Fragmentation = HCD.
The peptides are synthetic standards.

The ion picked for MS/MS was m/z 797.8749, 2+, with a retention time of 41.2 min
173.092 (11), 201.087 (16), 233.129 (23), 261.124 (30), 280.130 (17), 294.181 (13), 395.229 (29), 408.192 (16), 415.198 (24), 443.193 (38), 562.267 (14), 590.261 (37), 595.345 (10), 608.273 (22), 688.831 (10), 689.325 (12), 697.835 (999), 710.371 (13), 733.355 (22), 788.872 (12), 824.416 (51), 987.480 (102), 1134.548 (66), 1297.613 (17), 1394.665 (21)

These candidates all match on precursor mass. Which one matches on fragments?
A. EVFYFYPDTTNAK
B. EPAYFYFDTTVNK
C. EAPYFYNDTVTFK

C
Counting the matched b and y ions gives 1 for A, 6 for B and 13 for C.

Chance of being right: 0.99
Matched peaks:
173.092	a2+
201.087	b2+
233.129	int PY-CO
261.124	int PY
280.130	b3-H2O+
294.181	y2+
395.229	y3+
408.192	int PYF
443.193	b4-H2O+
590.261	b5-H2O+
595.345	y5+
608.273	b5+
688.831	y11-H2O++
689.325	y11-NH3++
697.835	y11++
710.371	y6+
733.355	y12++
788.872	p-H2O++
824.416	y7+
987.480	y8+
1134.548	y9+
1297.613	y10+
1394.665	y11+